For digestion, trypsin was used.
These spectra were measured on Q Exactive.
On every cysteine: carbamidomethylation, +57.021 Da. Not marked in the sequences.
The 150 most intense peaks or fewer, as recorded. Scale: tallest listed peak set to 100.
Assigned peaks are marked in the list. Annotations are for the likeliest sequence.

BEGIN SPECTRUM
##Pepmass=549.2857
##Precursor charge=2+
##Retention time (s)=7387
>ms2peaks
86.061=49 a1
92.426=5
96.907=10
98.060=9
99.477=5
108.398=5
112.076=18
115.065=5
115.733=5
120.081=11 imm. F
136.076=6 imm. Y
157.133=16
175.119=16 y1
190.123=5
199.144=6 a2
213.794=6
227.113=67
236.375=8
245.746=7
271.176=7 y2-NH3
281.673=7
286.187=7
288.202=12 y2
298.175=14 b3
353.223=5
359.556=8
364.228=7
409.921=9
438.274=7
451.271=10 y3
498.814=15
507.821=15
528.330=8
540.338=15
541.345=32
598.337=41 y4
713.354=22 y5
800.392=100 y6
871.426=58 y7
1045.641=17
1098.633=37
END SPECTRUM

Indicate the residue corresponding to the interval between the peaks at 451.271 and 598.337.
Delta = 147.066; match: phenylalanine (F) (residue mass 147.068).

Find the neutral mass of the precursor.
By the relation M = (m/z − 1.00728) × 2, M is 1096.557 Da.

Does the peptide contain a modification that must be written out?
Yes. To report: acetylation on the N-terminus.

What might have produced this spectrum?
  (ac)-ALASDFYLR (near certain, 99%)